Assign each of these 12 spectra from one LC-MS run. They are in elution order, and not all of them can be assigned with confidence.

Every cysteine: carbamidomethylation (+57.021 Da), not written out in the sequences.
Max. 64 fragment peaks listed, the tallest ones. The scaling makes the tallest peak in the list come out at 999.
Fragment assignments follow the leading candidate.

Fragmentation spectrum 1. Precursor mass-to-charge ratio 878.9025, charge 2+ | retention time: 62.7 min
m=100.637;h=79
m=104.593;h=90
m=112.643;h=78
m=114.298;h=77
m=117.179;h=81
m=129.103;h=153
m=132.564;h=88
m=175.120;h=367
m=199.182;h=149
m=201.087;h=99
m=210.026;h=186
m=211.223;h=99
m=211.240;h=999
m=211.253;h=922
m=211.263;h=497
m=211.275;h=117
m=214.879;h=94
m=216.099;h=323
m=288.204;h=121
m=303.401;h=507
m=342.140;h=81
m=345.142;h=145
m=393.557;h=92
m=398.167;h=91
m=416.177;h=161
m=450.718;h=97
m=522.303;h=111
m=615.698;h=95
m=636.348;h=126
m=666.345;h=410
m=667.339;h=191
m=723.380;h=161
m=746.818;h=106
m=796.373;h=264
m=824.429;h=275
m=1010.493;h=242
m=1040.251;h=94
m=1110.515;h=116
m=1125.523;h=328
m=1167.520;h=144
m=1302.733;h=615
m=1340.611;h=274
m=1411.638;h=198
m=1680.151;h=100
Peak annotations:
ion	m/z
y1	175.12
y10	1125.52
b2	216.10
y7	824.43
y12	1340.61
y9	1010.49
y13	1411.64
y6	723.38
b4	416.18
b3	345.14
y5	636.35
y2	288.20
y4	522.30
b4-H2O	398.17
Top candidate: NTEASQDGETSNYAIR picked at isotope +1
Confidence: 99%
Mods: none; Theoretical neutral mass: 1754.7707 Da; Cleavages seen: 11 of 15; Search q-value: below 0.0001; Protein: ATP-dependent RNA helicase SUV3 homolog, mitochondrial (Suv3, Q9VN03)

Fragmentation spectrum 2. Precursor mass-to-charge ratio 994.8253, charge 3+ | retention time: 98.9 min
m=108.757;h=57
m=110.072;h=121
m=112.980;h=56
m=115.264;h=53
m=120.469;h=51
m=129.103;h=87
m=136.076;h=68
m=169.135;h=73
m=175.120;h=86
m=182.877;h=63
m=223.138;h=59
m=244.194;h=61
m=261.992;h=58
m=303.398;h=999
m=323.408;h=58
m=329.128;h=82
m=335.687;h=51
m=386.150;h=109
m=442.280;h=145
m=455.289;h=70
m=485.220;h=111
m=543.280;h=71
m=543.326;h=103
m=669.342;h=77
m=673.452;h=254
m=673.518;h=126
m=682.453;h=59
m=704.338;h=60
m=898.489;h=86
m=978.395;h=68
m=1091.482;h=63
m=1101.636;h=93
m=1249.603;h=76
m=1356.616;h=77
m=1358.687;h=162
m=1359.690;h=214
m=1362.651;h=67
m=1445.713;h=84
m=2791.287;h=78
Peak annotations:
ion	m/z
y12+i	1359.69
y12	1358.69
y4	442.28
immonium H	110.07
b5	485.22
int(PCGA)	386.15
y5	543.33
y8	898.49
y1	175.12
y13	1445.71
a2	169.14
immonium Y	136.08
Top candidate: VPCGAVGHGALYHSQSPEAYFAHTPGLR picked at isotope +3
Confidence: 90%
Mods: only the fixed ones; Theoretical neutral mass: 2978.4246 Da; Cleavages seen: 7 of 27; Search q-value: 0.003

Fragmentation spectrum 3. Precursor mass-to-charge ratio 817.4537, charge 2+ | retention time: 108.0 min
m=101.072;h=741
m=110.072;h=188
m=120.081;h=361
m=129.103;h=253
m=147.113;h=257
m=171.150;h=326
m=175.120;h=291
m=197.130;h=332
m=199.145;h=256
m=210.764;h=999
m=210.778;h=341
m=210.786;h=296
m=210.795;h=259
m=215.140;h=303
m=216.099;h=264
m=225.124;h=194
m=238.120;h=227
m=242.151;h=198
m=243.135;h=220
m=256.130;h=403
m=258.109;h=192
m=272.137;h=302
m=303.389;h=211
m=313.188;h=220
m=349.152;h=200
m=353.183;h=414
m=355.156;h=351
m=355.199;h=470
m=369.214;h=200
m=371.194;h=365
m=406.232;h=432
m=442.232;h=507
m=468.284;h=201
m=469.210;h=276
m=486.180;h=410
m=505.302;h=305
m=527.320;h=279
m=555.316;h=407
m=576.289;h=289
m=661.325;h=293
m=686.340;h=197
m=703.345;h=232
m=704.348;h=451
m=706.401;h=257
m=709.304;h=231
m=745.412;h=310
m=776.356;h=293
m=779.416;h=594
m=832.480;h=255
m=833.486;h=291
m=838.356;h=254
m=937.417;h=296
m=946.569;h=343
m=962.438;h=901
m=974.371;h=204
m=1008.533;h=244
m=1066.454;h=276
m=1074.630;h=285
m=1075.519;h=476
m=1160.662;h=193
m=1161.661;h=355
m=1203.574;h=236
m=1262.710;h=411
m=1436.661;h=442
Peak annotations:
ion	m/z
immonium Q	101.07
y4	406.23
b3-H2O	353.18
b3	371.19
y11+i	1161.66
y5	505.30
a2	215.14
y8+i	833.49
y1	147.11
y8	832.48
y1-H2O	129.10
b2	243.14
b2-H2O	225.12
y11	1160.66
Top candidate: ELQTSQLDLVVSATK picked at isotope +2
Confidence: 90%
Mods: none; Theoretical neutral mass: 1630.8778 Da; Cleavages seen: 7 of 14; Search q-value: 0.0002; Protein: polyribonucleotide nucleotidyltransferase (PNPase, Q5U1D1)

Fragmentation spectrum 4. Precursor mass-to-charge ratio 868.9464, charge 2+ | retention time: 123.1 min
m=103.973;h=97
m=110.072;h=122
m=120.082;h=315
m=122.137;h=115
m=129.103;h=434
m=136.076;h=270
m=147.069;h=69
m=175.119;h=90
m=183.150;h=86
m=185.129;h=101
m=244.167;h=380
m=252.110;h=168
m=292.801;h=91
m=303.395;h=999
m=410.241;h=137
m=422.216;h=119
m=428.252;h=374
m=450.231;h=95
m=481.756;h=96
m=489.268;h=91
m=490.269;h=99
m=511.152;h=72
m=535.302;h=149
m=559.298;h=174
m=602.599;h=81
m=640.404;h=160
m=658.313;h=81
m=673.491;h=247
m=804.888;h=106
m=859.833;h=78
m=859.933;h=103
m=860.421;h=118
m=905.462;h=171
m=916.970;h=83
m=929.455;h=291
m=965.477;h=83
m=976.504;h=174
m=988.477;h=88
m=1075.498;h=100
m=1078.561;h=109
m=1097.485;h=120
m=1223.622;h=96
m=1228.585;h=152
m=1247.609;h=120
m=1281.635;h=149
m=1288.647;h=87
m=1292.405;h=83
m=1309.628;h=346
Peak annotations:
ion	m/z
y1-H2O	129.10
y2	244.17
y4	428.25
b12	1309.63
y6	640.40
a12	1281.64
y4-H2O	410.24
b10	1097.49
precursor-NH3(2+)	860.42
y10	1078.56
y15(2+)	804.89
precursor-H2O(2+)	859.93
y9	965.48
Top candidate: KGMNDLLGMDLVPSPK + a sodium ion in place of a proton (+21.982 Da) (site open)
Confidence: 40%

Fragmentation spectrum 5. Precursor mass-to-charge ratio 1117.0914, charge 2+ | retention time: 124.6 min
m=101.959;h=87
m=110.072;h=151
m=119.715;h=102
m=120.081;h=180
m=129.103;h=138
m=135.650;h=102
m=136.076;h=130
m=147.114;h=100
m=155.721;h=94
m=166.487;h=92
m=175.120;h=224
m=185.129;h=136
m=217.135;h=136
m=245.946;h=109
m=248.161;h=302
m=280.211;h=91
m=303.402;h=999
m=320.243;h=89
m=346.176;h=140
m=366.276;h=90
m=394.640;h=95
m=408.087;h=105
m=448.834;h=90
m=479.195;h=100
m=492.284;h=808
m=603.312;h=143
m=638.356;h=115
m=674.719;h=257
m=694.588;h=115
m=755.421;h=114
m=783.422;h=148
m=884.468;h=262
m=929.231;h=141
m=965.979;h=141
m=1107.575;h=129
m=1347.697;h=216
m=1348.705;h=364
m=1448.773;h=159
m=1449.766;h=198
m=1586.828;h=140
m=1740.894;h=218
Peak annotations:
ion	m/z
y4	492.28
y12+i	1348.71
y2	248.16
b9	884.47
y12	1347.70
immonium F	120.08
immonium H	110.07
b8	783.42
y5-H2O	603.31
y18-NH3(2+)	965.98
int(PFT)	346.18
y1-H2O	129.10
b2	185.13
precursor-NH3(2+)	1107.58
a8	755.42
y1	147.11
Top candidate: LAVSGAFHTPLMQSAVEPFTK picked at isotope +2
Confidence: 90%
Mods: none; Theoretical neutral mass: 2230.1456 Da; Cleavages seen: 6 of 20; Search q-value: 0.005; Protein: Probable malonyl-CoA-acyl carrier protein transacylase, mitochondrial (beg, Q8T3L6)

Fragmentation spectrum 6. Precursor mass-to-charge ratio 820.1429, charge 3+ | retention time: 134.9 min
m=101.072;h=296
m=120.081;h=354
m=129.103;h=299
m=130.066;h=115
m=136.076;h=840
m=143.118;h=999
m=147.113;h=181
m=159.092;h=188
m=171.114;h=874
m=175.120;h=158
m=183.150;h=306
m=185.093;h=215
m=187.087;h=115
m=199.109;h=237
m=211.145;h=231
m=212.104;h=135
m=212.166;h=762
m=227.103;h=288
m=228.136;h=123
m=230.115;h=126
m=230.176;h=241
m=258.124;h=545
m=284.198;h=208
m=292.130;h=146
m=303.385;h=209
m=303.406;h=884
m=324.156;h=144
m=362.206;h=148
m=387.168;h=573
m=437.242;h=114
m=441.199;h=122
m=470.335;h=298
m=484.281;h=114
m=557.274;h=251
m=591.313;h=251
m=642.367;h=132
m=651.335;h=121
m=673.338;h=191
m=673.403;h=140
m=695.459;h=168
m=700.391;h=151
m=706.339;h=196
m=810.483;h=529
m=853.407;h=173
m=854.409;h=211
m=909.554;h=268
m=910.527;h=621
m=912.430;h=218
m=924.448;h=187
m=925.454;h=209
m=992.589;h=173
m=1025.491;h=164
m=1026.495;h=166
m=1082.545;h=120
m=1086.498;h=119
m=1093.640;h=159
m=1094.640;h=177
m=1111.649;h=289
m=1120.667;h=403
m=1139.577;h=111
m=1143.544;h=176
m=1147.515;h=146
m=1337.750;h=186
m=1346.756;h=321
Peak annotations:
ion	m/z
y8	910.53
b8	810.48
y10	1120.67
y12	1346.76
y1-H2O	129.10
y4	470.34
b11	1111.65
b9	909.55
b13	1337.75
y1	147.11
b11-H2O+i	1094.64
b10-H2O	992.59
b7	695.46
b11-H2O	1093.64
y6	700.39
int(PEP)	324.16
int(PIDD)	441.20
int(PLPIDD)	651.34
int(PEPL)	437.24
Top candidate: RILAAGLDVTTPEPLPIDDPLLK picked at isotope +1
Confidence: 90%
Mods: none; Theoretical neutral mass: 2456.3890 Da; Cleavages seen: 9 of 22; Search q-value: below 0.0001

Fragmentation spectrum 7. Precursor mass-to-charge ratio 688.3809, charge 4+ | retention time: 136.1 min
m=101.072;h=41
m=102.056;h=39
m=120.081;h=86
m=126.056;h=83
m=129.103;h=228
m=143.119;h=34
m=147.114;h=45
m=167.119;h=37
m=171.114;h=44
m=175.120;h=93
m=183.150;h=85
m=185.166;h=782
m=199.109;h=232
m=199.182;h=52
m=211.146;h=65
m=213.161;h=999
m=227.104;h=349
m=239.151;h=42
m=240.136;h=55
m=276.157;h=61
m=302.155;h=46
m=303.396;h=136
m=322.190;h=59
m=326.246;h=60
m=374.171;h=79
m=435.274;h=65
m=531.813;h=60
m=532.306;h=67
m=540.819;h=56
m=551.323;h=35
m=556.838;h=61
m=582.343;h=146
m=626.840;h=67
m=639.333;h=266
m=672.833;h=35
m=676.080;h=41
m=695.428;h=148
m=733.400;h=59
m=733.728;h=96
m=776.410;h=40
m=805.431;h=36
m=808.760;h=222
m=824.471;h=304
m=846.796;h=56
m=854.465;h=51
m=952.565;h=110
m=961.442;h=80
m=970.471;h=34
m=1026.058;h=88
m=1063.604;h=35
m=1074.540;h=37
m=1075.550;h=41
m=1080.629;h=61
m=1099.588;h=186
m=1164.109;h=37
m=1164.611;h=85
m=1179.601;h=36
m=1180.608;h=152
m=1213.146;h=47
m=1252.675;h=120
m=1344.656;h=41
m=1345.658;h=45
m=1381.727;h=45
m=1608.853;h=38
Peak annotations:
ion	m/z
b2	213.16
a2	185.17
int(PE)	227.10
y6	824.47
int(PE-CO)	199.11
y21(3+)	808.76
y19(2+)	1099.59
y5	695.43
y4	582.34
y10	1252.68
y7	952.57
y19(3+)+i	733.73
y1	175.12
y18(2+)	1026.06
immonium F	120.08
y20(2+)+i	1164.61
int(LP-CO)	183.15
int(PEF)	374.17
y8-NH3(2+)	532.31
y10(2+)	626.84
int(LP)	211.15
y3	435.27
y8	1080.63
y8-H2O(2+)	531.81
b3	326.25
y2	322.19
y19(3+)	733.40
y8(2+)	540.82
y14(2+)	854.47
y11	1381.73
immonium Q	101.07
y20(3+)	776.41
immonium E	102.06
y13	1608.85
y20(2+)	1164.11
y8-NH3	1063.60
Top candidate: VLLPEFGGTKVNLEGDQKELFLFR picked at isotope +1
Confidence: 99%
Mods: none; Theoretical neutral mass: 2748.4851 Da; Cleavages seen: 17 of 23; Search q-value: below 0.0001; Protein: 10 kDa heat shock protein, mitochondrial (Dmel\CG11267, Q9VU35)

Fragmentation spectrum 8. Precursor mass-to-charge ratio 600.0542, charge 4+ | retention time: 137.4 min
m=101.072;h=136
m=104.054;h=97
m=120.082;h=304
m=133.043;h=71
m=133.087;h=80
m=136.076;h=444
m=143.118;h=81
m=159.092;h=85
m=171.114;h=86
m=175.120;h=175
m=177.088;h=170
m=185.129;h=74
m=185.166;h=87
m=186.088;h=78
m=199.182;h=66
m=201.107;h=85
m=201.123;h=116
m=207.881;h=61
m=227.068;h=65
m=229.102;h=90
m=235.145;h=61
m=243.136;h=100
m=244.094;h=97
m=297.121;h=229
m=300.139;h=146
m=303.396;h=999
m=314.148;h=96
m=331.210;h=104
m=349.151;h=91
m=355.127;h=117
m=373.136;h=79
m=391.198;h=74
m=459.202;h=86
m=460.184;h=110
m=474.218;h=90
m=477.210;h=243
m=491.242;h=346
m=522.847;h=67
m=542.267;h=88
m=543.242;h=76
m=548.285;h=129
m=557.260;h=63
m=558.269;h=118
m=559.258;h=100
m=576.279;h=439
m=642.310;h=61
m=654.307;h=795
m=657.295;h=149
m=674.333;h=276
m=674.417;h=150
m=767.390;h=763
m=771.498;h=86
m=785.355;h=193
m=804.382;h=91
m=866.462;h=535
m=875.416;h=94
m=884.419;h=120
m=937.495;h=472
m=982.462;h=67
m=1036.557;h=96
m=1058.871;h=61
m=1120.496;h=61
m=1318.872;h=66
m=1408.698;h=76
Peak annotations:
ion	m/z
y5	654.31
y6	767.39
y7	866.46
y8	937.50
immonium Y	136.08
b5	576.28
y4	491.24
b4	477.21
b3-NH3	297.12
y1	175.12
int(PMAIED)	657.30
int(PMA)	300.14
a1	101.07
a5	548.29
b5-H2O	558.27
int(EDQ-H2O)	355.13
b4-NH3	460.18
y3	331.21
b5-NH3	559.26
int(IE)	243.14
int(DQ)	244.09
immonium M	104.05
b3	314.15
y9	1036.56
b8	875.42
int(GQY)	349.15
b7	804.38
int(PM)	229.10
y4-NH3	474.22
int(PMAIE)	542.27
int(VA)	171.11
b4-H2O	459.20
int(PM-CO)	201.11
int(VA-CO)	143.12
int(EDQ)	373.14
b2	186.09
y12	1408.70
int(QYV)	391.20
int(AI)	185.13
immonium C(cam)	133.04
Top candidate: QGQYVPMAIEDQVAVIYCGVR picked at isotope +1
Confidence: 99%
Mods: only the fixed ones; Theoretical neutral mass: 2395.1664 Da; Cleavages seen: 15 of 20; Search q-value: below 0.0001; Protein: ATP synthase subunit alpha, mitochondrial (blw, P35381)

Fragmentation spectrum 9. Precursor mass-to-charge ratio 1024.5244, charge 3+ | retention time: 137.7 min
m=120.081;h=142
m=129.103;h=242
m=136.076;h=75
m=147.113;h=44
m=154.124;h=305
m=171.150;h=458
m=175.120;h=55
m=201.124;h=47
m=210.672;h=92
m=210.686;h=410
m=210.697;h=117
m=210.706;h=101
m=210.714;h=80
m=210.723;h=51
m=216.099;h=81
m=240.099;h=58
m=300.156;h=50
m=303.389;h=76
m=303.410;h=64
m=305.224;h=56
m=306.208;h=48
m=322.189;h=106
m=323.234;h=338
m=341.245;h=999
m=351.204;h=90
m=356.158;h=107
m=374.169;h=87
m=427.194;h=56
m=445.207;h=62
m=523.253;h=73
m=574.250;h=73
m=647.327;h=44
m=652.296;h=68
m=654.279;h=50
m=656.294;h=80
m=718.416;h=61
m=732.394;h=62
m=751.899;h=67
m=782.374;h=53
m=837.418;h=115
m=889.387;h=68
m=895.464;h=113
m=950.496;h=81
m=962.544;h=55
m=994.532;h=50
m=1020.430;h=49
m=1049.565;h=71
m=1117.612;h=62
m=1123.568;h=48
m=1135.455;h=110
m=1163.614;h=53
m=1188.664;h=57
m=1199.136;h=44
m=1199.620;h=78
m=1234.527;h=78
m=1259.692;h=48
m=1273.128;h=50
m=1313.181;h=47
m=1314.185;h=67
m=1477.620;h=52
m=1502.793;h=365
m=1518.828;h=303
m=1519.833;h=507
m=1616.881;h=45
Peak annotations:
ion	m/z
y14	1502.79
y1-H2O	129.10
immonium F	120.08
y8	837.42
b4-H2O	356.16
y3	351.20
b4	374.17
y9	950.50
b7-NH3	656.29
immonium Y	136.08
b6	574.25
y5	523.25
y10	1049.57
y6	652.30
y14(2+)	751.90
b5	445.21
b5-H2O	427.19
y11	1163.61
int(AEV)	300.16
y23(2+)	1313.18
y1	147.11
y21(2+)	1199.14
Top candidate: ASNTAEVYFEDVKIPIENVLGKEGDGFK picked at isotope +2
Confidence: 90%
Mods: none; Theoretical neutral mass: 3068.5342 Da; Cleavages seen: 13 of 27; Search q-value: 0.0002

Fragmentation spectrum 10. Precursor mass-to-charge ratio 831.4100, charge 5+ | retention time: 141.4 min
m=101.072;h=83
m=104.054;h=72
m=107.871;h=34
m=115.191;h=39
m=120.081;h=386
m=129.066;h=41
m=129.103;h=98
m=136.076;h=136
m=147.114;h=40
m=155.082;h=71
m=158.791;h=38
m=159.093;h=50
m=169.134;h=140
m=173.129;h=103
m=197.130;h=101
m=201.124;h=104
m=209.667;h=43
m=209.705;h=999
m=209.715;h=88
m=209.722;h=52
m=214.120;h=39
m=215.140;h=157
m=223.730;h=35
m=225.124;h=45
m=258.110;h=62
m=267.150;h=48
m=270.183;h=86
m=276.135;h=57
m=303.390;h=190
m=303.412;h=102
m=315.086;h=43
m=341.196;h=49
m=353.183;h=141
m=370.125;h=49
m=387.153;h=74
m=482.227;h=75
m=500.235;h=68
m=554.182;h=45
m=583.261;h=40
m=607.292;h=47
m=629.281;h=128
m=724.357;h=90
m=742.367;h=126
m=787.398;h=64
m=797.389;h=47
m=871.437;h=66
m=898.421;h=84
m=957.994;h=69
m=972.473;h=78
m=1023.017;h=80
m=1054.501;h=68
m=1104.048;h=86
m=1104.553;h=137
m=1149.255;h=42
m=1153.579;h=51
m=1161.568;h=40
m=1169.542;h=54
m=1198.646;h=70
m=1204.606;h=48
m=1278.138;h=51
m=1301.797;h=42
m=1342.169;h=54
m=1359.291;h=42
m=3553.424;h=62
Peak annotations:
ion	m/z
immonium F	120.08
a2	215.14
b3-H2O	353.18
y18(2+)+i	1104.55
immonium Y	136.08
b5	629.28
b6	742.37
y1-H2O	129.10
b6-H2O	724.36
y18(2+)	1104.05
y7	898.42
immonium Q	101.07
b4-H2O	482.23
int(QEE)	387.15
immonium M	104.05
y16(2+)	957.99
y9	1054.50
b4	500.24
y13(2+)	787.40
int(EGA)	258.11
int(GAF)	276.14
y10	1169.54
y19(2+)	1153.58
y3	341.20
y5	607.29
b2-H2O	225.12
y1	147.11
Top candidate: EIQEEIMTNGPVEGAFTVYEDLILYKDGVYQHEHGK picked at isotope +1
Confidence: 75%
Runners-up: EIQEEIMTN(deam)GPVEGAFTVYEDLILYKDGVYQHEHGK [15%]
The extra dalton could be deamidation or an isotope peak.
Protein: Cathepsin B, isoform A (CtsB, Q9VY87)

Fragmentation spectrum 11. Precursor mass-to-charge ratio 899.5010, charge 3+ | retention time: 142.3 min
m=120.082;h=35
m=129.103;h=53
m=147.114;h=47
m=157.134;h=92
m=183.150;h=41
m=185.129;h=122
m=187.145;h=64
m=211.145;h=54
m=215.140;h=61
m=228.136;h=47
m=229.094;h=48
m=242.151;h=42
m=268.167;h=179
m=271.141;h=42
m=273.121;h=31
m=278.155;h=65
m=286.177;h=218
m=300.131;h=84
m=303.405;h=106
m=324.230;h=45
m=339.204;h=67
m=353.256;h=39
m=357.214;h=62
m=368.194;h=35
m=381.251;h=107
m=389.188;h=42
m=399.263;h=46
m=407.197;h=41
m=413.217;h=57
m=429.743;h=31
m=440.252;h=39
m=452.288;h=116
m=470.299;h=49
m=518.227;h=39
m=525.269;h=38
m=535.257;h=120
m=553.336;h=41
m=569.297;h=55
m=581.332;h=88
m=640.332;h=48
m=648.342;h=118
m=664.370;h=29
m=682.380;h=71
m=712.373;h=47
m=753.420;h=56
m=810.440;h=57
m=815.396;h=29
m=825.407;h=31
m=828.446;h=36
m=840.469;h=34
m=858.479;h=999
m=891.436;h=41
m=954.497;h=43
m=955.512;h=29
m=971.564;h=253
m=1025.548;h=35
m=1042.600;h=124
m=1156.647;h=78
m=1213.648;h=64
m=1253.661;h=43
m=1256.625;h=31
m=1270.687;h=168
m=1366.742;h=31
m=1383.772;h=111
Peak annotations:
ion	m/z
y7	858.48
y8	971.56
b3	286.18
b3-H2O	268.17
y11	1270.69
y9	1042.60
b2	185.13
y4	535.26
y5	648.34
b5-H2O	452.29
y12	1383.77
b4-H2O	381.25
a2	157.13
int(PLLQE)	581.33
int(NNA)	300.13
y10	1156.65
b7-H2O	682.38
y2	278.16
b13	1213.65
int(LT-CO)	187.15
int(LT)	215.14
b9-H2O	810.44
int(INNA)	413.22
b8-H2O	753.42
int(LP)	211.15
y1-H2O	129.10
b5	470.30
int(NN)	229.09
y1	147.11
int(PLLQEM)	712.37
int(IN)	228.14
b4	399.26
int(LPL)	324.23
y11-NH3	1253.66
int(LQ)	242.15
y3-H2O	389.19
int(NGV)	271.14
int(LP-CO)	183.15
b6-H2O	553.34
y3	407.20
y4-NH3	518.23
b9	828.45
y7-H2O	840.47
int(TNG)	273.12
y7(2+)	429.74
y12-NH3	1366.74
Top candidate: ALTIATEAGLTNGVINNALPLLQEMK picked at isotope +1
Confidence: 98%
Mods: none; Theoretical neutral mass: 2694.4626 Da; Cleavages seen: 17 of 25; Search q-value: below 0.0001; Protein: Leucine-rich PPR motif-containing protein, mitochondrial (bsf, Q9VJ86)

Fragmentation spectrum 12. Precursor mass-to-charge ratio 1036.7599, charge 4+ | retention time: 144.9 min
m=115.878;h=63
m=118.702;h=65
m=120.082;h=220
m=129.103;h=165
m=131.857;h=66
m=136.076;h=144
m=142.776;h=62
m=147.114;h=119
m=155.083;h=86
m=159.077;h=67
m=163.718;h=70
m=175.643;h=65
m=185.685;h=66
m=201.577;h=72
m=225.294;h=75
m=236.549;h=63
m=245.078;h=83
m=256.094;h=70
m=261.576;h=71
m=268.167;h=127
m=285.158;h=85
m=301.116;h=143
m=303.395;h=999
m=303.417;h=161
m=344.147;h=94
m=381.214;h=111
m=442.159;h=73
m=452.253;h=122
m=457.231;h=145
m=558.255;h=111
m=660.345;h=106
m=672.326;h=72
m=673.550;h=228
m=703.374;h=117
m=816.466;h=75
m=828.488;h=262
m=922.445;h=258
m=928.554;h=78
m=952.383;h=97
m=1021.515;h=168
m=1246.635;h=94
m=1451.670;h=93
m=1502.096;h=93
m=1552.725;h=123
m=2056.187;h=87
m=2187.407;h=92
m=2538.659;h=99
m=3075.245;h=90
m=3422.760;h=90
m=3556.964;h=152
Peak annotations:
ion	m/z
y8	922.45
immonium F	120.08
y9	1021.52
y1-H2O	129.10
int(VIDE)	457.23
int(DGQ)	301.12
int(PGI)	268.17
y14	1552.73
y4	452.25
y1	147.11
y3	381.21
b6	558.26
y6	660.35
int(DEV)	344.15
int(GQV)	285.16
b5-NH3	442.16
b3-H2O	256.09
b2	159.08
Top candidate: GTDGQVIDEVINDFKGPGIALGMFNTDDSIVDFAHASFK picked at isotope +3
Confidence: 80%

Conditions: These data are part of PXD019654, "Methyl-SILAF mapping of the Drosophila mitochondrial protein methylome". Taxonomy: Drosophila melanogaster. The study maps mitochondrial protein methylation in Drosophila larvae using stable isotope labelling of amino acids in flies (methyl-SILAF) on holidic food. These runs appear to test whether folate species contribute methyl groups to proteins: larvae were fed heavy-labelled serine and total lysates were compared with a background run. The enzyme used for digestion was trypsin. The peptide ions were fragmented by HCD.